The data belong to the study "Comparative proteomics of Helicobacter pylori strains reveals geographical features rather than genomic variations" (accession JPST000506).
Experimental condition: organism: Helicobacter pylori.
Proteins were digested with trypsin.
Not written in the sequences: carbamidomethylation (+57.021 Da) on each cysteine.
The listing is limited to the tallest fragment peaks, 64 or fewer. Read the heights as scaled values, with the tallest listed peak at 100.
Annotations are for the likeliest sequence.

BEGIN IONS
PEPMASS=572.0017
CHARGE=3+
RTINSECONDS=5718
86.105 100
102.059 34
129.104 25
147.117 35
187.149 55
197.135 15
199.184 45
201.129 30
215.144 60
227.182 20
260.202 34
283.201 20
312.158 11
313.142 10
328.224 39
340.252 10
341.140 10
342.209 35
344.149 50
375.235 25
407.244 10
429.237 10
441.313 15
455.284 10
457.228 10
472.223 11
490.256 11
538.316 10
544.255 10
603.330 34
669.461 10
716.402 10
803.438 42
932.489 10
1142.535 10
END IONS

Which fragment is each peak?
260.202	y2
490.256	y4
603.330	y5
803.438	y7
932.489	y8
538.316	y14+++
328.224	b3
441.313	b4
129.104	y1-H2O
344.149	int(LDD)
429.237	int(SILD)
455.284	int(LILD)
457.228	int(ILDD)

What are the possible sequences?
TLLILDLESILDDLK, probability 99%